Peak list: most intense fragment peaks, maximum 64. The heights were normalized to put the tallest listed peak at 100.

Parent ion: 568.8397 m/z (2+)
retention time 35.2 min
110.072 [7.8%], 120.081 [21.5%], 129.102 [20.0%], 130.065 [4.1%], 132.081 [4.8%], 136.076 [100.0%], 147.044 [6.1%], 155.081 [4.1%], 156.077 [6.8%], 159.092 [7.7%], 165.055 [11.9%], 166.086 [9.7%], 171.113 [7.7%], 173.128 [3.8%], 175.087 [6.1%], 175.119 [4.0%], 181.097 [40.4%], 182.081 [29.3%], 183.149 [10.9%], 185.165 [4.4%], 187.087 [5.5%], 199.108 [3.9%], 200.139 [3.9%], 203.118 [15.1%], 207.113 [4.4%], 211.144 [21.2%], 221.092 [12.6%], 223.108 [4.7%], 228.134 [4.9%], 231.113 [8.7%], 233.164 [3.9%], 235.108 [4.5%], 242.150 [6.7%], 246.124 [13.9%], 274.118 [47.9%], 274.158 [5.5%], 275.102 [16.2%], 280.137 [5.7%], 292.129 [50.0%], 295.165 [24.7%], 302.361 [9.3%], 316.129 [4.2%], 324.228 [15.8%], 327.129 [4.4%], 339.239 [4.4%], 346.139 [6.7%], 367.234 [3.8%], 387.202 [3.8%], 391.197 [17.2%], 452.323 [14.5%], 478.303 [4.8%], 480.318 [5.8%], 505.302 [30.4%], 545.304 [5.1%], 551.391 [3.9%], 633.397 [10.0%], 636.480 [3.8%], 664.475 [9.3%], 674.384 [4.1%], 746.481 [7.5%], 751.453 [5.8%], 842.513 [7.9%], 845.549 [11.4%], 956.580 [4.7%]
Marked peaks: 182.081: y1 +Y; 295.165: y2 +I; 505.302: y4 +PL; 633.397: y5 +K; 746.481: y6 +I; 845.549: y7 +V; 292.129: b2 +YQ; 391.197: b3 +V; 842.513: b7; 478.303: b8^2 +I; 956.580: y8-NH3; 274.118: b2-H2O; 275.102: b2-NH3; 183.149: int. PL-CO; 200.139: int. QV-CO; 211.144: int. PL; 228.134: int. QV; 324.228: int. PLI; 339.239: int. IKP; 452.323: int. IKPL; 136.076: imm Y
Candidates: {"YQVIKPLIY": 0.99}
PTMs: none | Chemical formula: C57H89N11O13 | Theoretical neutral mass: 1135.6641 Da | Precursor error: +0.6 ppm | Share of listed intensity explained: 57% | Backbone bonds with an ion: 6 of 8

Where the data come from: Biological source: Legionella pneumophila. The protein sample was treated with trypsin for digestion. Peptides were fragmented with HCD and the spectra were recorded on Q Exactive.